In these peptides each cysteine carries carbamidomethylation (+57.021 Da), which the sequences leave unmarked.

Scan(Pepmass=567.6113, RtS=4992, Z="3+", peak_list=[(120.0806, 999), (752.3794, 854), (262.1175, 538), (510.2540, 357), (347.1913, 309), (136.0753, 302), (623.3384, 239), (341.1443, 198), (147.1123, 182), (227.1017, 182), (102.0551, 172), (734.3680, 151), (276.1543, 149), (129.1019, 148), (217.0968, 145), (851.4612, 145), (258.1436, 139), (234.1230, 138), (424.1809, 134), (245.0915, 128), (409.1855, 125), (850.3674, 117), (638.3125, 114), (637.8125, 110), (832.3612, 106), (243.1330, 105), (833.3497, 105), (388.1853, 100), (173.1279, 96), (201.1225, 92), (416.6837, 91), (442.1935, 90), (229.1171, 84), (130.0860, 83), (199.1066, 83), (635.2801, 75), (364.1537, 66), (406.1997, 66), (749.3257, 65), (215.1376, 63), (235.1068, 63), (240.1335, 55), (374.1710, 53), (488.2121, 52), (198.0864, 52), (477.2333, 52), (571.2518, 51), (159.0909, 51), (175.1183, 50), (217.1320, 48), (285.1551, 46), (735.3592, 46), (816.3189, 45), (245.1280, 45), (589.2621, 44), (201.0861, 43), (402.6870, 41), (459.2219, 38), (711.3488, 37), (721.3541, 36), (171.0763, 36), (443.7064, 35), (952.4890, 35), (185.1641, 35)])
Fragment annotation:
ion	m/z
immonium F	120.0806
y6+	752.3794
b2+	262.1175
y4+	510.2540
y3+	347.1913
immonium Y	136.0753
y5+	623.3384
internal PEN	341.1443
y1+	147.1123
internal PE	227.1017
immonium E	102.0551
y6-H2O+	734.3680
y2+	276.1543
y1-H2O+	129.1019
y2-H2O+	258.1436
a2+	234.1230
b2-NH3+	245.0915
b3+	409.1855
b7+	850.3674
y11-NH3++	638.3125
y11-H2O++	637.8125
b7-H2O+	832.3612
internal EL	243.1330
b7-NH3+	833.3497
internal TV-CO	173.1279
internal TV	201.1225
internal PENT	442.1935
internal VE	229.1171
y1-NH3+	130.0860
internal PE-CO	199.1066
b5+	635.2801
b6+	749.3257
internal EL-CO	215.1376
internal YA	235.1068
internal FPE	374.1710
internal NFPE	488.2121
internal ELYA	477.2333
internal FP-CO	217.1320
y6-NH3+	735.3592
internal FP	245.1280
internal AE	201.0861
y12-H2O++	711.3488
y8+	952.4890
Proposed peptide: FNFPENTVELYAEK, probability 99%
Monoisotopic mass: 1699.8094 Da; Backbone bonds with an ion: 11 of 13; Neutral mass: 1699.812 Da

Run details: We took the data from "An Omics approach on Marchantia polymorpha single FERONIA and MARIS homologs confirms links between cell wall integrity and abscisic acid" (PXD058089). The analysed material came from Marchantia polymorpha. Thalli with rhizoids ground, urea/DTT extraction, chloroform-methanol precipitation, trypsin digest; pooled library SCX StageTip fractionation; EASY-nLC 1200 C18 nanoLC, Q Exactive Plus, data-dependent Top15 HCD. Sample conditions: run type: fraction series; material: thallus with rhizoids; pooled conditions: Tak-1, Tak-2, Mpfer-1, Mpmri-1; extract: strong cation exchange fractionation; fraction: SCX fraction 8. The proteins underwent trypsin digestion. MS/MS on Q Exactive Plus, fragmentation by HCD.